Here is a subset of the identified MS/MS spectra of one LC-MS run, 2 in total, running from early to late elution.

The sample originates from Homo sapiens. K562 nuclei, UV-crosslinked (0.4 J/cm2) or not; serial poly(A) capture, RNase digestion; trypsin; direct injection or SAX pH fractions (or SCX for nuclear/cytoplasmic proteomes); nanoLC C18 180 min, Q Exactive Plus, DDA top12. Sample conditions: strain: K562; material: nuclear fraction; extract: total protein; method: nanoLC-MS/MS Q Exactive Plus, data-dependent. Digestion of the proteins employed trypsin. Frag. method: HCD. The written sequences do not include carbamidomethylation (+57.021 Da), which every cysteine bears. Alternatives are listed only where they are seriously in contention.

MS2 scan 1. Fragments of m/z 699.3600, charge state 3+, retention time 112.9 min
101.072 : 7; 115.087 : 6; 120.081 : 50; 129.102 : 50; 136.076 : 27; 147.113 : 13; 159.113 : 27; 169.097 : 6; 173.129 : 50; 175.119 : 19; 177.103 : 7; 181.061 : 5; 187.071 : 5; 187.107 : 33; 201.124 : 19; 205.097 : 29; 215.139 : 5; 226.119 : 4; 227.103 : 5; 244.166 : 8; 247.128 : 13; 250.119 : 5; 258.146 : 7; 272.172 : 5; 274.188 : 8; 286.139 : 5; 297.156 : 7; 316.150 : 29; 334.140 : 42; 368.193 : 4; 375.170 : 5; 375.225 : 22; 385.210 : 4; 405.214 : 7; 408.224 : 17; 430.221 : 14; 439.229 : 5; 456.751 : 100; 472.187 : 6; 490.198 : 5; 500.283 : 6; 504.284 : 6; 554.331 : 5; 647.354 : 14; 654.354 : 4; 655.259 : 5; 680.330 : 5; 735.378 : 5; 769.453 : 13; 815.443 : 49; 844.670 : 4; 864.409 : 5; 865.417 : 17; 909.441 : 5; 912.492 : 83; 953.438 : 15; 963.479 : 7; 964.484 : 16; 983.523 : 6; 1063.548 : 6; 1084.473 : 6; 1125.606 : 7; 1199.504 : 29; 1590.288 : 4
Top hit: SVATGPMTPQAAAPPAFPEVR isolated at M+1 (0.90)
Molecular formula: C93H147N25O28S
Protein: G protein-regulated inducer of neurite outgrowth 1 (GPRIN1, Q7Z2K8)
Stretches of unproven order: S1-V2, T4-Q10, P15-A16, P18-E19
Assigned peaks:
101.072 : 7 [imm(Q)]; 115.087 : 6 [unknown]; 120.081 : 50 [imm(F)]; 129.102 : 50 [unknown]; 136.076 : 27 [unknown]; 147.113 : 13 [unknown]; 159.113 : 27 [a2]; 169.097 : 6 [b2-H2O]; 173.129 : 50 [unknown]; 175.119 : 19 [y1]; 177.103 : 7 [unknown]; 181.061 : 5 [unknown]; 187.071 : 5 [unknown]; 187.107 : 33 [b2]; 201.124 : 19 [unknown]; 205.097 : 29 [unknown]; 215.139 : 5 [unknown]; 226.119 : 4 [PQ internal]; 227.103 : 5 [PE internal]; 244.166 : 8 [unknown]; 247.128 : 13 [unknown]; 250.119 : 5 [unknown]; 258.146 : 7 [b3]; 272.172 : 5 [unknown]; 274.188 : 8 [y2]; 286.139 : 5 [unknown]; 297.156 : 7 [PQA internal]; 316.150 : 29 [unknown]; 334.140 : 42 [unknown]; 368.193 : 4 [PQAA internal]; 375.170 : 5 [unknown]; 375.225 : 22 [unknown]; 385.210 : 4 [unknown]; 405.214 : 7 [unknown]; 408.224 : 17 [y7++]; 430.221 : 14 [unknown]; 439.229 : 5 [PQAAA internal]; 456.751 : 100 [y8++]; 472.187 : 6 [unknown]; 490.198 : 5 [unknown]; 500.283 : 6 [y4]; 504.284 : 6 [unknown]; 554.331 : 5 [unknown]; 647.354 : 14 [y5]; 654.354 : 4 [unknown]; 655.259 : 5 [unknown]; 680.330 : 5 [unknown]; 735.378 : 5 [unknown]; 769.453 : 13 [unknown]; 815.443 : 49 [y7]; 844.670 : 4 [unknown]; 864.409 : 5 [unknown]; 865.417 : 17 [unknown]; 909.441 : 5 [unknown]; 912.492 : 83 [y8]; 953.438 : 15 [b10-NH3]; 963.479 : 7 [unknown]; 964.484 : 16 [unknown]; 983.523 : 6 [unknown]; 1063.548 : 6 [unknown]; 1084.473 : 6 [unknown]; 1125.606 : 7 [y11]; 1199.504 : 29 [unknown]; 1590.288 : 4 [unknown]

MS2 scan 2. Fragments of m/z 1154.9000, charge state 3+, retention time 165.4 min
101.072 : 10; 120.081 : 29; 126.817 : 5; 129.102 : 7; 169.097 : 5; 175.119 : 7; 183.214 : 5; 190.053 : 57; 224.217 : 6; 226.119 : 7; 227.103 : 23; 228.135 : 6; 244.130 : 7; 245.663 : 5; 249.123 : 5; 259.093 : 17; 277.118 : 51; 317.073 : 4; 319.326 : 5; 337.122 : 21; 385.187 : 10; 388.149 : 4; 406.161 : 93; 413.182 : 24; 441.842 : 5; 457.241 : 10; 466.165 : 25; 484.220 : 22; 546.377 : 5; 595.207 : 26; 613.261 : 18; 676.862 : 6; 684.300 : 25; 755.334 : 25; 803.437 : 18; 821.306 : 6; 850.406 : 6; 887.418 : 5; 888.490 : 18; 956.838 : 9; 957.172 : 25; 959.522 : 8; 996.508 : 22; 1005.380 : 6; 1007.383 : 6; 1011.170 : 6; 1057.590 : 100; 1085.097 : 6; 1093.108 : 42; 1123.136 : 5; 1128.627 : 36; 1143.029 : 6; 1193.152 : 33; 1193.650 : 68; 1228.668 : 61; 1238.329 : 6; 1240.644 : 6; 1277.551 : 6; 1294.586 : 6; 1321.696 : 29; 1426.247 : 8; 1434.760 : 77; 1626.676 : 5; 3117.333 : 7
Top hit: (+42.01)-M(+15.99)FEEPEWAEAAPVAAGLGPVISRPPPAASSQNK (0.90)
Molecular formula: C154H236N40O49S
Protein: Ribosomal RNA-processing protein 8 (RRP8, O43159)
Stretches of unproven order: P5-E6, P12-V13, G16-L17, G18-V20, I21-R23, P24-K33
Assigned peaks:
101.072 : 10 [imm(Q)]; 120.081 : 29 [imm(F)]; 126.817 : 5 [unknown]; 129.102 : 7 [y1-H2O]; 169.097 : 5 [AP internal]; 175.119 : 7 [unknown]; 183.214 : 5 [unknown]; 190.053 : 57 [b1]; 224.217 : 6 [unknown]; 226.119 : 7 [unknown]; 227.103 : 23 [EP internal]; 228.135 : 6 [GLG internal]; 244.130 : 7 [y2-NH3]; 245.663 : 5 [unknown]; 249.123 : 5 [FE-CO internal]; 259.093 : 17 [EE internal]; 277.118 : 51 [FE internal]; 317.073 : 4 [unknown]; 319.326 : 5 [unknown]; 337.122 : 21 [b2]; 385.187 : 10 [unknown]; 388.149 : 4 [FEE-H2O internal]; 406.161 : 93 [FEE internal]; 413.182 : 24 [PEW internal]; 441.842 : 5 [unknown]; 457.241 : 10 [unknown]; 466.165 : 25 [b3]; 484.220 : 22 [PEWA internal]; 546.377 : 5 [unknown]; 595.207 : 26 [b4]; 613.261 : 18 [PEWAE internal]; 676.862 : 6 [y13++]; 684.300 : 25 [PEWAEA internal]; 755.334 : 25 [unknown]; 803.437 : 18 [y16++]; 821.306 : 6 [b6]; 850.406 : 6 [unknown]; 887.418 : 5 [unknown]; 888.490 : 18 [y18++]; 956.838 : 9 [unknown]; 957.172 : 25 [unknown]; 959.522 : 8 [y20++]; 996.508 : 22 [y10]; 1005.380 : 6 [unknown]; 1007.383 : 6 [b7]; 1011.170 : 6 [unknown]; 1057.590 : 100 [y22++]; 1085.097 : 6 [unknown]; 1093.108 : 42 [y23++]; 1123.136 : 5 [unknown]; 1128.627 : 36 [y24++]; 1143.029 : 6 [unknown]; 1193.152 : 33 [y25++]; 1193.650 : 68 [y25++ isotope]; 1228.668 : 61 [y26++]; 1238.329 : 6 [unknown]; 1240.644 : 6 [unknown]; 1277.551 : 6 [unknown]; 1294.586 : 6 [unknown]; 1321.696 : 29 [y27++]; 1426.247 : 8 [y29-NH3++]; 1434.760 : 77 [y29++]; 1626.676 : 5 [unknown]; 3117.333 : 7 [unknown]